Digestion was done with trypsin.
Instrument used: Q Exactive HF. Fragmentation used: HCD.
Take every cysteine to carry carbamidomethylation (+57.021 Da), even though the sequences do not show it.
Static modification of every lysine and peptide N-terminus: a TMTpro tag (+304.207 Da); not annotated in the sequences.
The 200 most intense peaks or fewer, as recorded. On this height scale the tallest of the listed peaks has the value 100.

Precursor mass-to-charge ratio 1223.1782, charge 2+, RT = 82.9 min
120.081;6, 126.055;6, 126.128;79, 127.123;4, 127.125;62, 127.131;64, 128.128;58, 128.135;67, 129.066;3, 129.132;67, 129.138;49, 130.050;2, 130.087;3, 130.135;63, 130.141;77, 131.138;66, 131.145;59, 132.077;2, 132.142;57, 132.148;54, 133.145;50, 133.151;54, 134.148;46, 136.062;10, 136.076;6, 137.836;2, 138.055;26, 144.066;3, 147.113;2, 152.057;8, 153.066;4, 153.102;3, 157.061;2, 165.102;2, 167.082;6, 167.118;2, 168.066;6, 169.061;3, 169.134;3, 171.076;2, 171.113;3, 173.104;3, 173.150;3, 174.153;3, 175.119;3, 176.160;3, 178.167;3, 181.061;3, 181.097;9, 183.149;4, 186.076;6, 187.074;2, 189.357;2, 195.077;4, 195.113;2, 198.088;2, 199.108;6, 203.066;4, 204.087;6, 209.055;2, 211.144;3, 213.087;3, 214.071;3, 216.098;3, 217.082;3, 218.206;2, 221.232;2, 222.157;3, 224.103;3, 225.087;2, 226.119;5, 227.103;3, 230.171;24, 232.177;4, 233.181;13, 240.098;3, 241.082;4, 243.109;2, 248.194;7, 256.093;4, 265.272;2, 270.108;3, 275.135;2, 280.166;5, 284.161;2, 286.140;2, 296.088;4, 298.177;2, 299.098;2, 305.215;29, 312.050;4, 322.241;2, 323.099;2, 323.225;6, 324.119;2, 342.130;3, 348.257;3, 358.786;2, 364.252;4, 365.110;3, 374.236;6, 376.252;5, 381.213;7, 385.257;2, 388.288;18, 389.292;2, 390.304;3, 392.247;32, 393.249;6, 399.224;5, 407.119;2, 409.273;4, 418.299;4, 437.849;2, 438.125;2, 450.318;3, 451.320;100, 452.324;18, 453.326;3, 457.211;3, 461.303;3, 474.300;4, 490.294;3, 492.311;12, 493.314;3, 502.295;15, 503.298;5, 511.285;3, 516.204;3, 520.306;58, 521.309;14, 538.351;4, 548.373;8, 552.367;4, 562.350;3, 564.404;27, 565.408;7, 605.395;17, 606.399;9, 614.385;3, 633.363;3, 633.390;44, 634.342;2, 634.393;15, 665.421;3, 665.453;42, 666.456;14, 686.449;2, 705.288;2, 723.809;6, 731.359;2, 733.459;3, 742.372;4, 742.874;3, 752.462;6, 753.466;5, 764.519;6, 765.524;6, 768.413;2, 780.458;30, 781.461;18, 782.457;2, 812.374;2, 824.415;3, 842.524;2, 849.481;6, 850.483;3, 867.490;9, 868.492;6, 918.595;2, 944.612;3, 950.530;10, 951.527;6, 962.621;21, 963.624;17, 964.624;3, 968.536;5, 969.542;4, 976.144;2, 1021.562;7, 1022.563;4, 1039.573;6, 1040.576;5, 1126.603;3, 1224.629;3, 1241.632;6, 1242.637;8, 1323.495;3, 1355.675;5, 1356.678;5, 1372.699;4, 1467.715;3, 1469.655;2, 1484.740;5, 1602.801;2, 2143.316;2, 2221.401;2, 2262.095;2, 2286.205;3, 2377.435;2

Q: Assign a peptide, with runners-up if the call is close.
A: SQIFSTASDNQPTVTIK (prob. 0.99)

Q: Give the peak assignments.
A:
| m/z | ion |
|---|---|
| 451.320 | y1+ +K |
| 564.404 | y2+ +I |
| 665.453 | y3+ +T |
| 764.519 | y4+ +V |
| 962.621 | y6+ +PT |
| 392.247 | b1+ +S |
| 520.306 | b2+ +Q |
| 633.390 | b3+ +I |
| 780.458 | b4+ +F |
| 867.490 | b5+ +S |
| 968.536 | b6+ +T |
| 1039.573 | b7+ +A |
| 1126.603 | b8+ +S |
| 1241.632 | b9+ +D |
| 1355.675 | b10+ +N |
| 944.612 | y6-H2O+ |
| 502.295 | b2-H2O+ |
| 849.481 | b5-H2O+ |
| 950.530 | b6-H2O+ |
| 1021.562 | b7-H2O+ |
| 364.252 | a1+ |
| 492.311 | a2+ |
| 605.395 | a3+ |
| 752.462 | a4+ |
| 171.113 | internal PT-CO |
| 181.097 | internal PT-H2O |
| 199.108 | internal PT |
| 203.066 | internal SD |
| 226.119 | internal QP |
| 243.109 | internal NQ |
| 280.166 | internal PTV-H2O |
| 298.177 | internal PTV |
| 399.224 | internal PTVT |
| 120.081 | imm. F |
| 305.215 | cleaved tag |
| 126.128 | tag reporter |
| 127.123 | tag reporter |
| 127.125 | tag reporter |
| 127.131 | tag reporter |
| 128.128 | tag reporter |
| 128.135 | tag reporter |
| 129.132 | tag reporter |
| 129.138 | tag reporter |
| 130.135 | tag reporter |
| 130.141 | tag reporter |
| 131.138 | tag reporter |
| 131.145 | tag reporter |
| 132.142 | tag reporter |
| 132.148 | tag reporter |
| 133.145 | tag reporter |
| 133.151 | tag reporter |
| 134.148 | tag reporter |
| 393.249 | b1+ 13C |
| 452.324 | y1+ 13C |
| 453.326 | y1+ 13C2 |
| 493.314 | a2+ 13C |
| 503.298 | b2-H2O+ 13C |
| 521.309 | b2+ 13C |
| 565.408 | y2+ 13C |
| 606.399 | a3+ 13C |
| 634.393 | b3+ 13C |
| 666.456 | y3+ 13C |
| 753.466 | a4+ 13C |
| 781.461 | b4+ 13C |
| 850.483 | b5-H2O+ 13C |
| 868.492 | b5+ 13C |
| 951.527 | b6-H2O+ 13C |
| 963.624 | y6+ 13C |
| 964.624 | y6+ 13C2 |
| 969.542 | b6+ 13C |
| 1022.563 | b7-H2O+ 13C |
| 1040.576 | b7+ 13C |
| 1242.637 | b9+ 13C |
| 1356.678 | b10+ 13C |